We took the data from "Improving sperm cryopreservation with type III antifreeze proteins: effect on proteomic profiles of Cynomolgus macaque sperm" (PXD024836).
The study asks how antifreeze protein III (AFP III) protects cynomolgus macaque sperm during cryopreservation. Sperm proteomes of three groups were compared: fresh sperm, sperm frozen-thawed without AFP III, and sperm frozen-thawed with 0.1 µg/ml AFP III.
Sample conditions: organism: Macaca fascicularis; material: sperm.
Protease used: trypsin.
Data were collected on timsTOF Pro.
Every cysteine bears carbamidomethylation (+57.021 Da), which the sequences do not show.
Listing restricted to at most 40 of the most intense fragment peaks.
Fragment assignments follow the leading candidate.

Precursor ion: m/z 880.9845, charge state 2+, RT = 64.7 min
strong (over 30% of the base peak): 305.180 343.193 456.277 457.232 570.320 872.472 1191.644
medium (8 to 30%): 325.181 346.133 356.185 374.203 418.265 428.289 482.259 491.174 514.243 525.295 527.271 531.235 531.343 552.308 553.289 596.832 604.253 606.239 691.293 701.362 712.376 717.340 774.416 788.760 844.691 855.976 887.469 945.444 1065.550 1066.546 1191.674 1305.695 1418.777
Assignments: 305.180 [y3], 325.181 [b3-H2O], 343.193 [b3], 418.265 [y4], 456.277 [b4], 514.243 [int PESSL], 531.343 [y5], 552.308 [b5-H2O], 553.289 [b5-NH3], 570.320 [b5], 872.472 [p-NH3++], 1065.550 [b10-H2O], 1066.546 [b10-H2O iso1], 1191.644 [y11], 1305.695 [y12], 1418.777 [y13]
Interpretation: LTQLNPESSLFIIASK [0.90]
Modified residues: none; Molecular formula: C80H133N19O25; Error: -10.0 ppm; Share of listed intensity explained: 57%; Backbone bonds with an ion: 6 of 15; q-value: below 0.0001; Neutral mass: 1759.954 Da; Cleavage: one end was not made by the enzyme; Order not shown by the fragments: L1-Q3, P6-F11, A14-K16